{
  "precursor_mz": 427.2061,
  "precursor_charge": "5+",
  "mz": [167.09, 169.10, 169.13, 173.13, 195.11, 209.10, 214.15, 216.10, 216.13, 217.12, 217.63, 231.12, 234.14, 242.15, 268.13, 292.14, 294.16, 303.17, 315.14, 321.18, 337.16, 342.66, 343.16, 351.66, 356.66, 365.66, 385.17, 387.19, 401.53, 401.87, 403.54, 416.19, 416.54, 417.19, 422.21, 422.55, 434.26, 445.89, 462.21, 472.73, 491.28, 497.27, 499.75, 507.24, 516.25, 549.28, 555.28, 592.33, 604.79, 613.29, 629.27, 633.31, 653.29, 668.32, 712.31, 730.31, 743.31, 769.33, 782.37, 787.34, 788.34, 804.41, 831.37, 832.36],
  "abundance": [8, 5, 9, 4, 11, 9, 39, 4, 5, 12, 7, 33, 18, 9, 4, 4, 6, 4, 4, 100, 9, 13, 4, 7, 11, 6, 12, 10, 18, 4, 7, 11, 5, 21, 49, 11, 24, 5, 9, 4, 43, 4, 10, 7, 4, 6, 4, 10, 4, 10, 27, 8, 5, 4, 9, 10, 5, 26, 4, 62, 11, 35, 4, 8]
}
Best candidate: not identified
Neutral mass: 2130.994 Da

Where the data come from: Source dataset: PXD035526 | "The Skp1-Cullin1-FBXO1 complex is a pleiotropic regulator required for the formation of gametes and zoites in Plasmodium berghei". The sample was sourced from Plasmodium berghei anka. Sample conditions: strain: ANKA; extract: anti-HA co-immunoprecipitation. Expect fragment mass errors of up to 0.5 m/z.